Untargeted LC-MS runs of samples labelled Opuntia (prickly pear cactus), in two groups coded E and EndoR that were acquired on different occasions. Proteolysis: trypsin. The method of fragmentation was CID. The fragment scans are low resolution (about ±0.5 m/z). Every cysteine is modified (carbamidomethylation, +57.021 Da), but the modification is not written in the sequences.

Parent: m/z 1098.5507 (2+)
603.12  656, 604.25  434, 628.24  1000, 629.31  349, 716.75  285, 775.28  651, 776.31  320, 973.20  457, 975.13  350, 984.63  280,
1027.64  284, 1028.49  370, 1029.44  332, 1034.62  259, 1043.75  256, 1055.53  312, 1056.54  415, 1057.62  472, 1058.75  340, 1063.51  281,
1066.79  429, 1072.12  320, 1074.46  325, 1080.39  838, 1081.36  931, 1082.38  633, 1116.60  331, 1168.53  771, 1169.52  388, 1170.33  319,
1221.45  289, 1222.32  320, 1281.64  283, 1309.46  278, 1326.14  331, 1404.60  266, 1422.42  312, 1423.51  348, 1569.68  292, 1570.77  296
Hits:
* LDMADLAANLPAAAAALSPEDR - weak, 60%
Measured neutral mass: 2195.087 Da
Explained peaks:
| m/z | ion |
|---|---|
| 603.12 | y5+ |
| 984.63 | y20++ |
| 1028.49 | b10+ |
| 1168.53 | y12+ |
| 1169.52 | y12+ iso1 |
| 1281.64 | y13+ |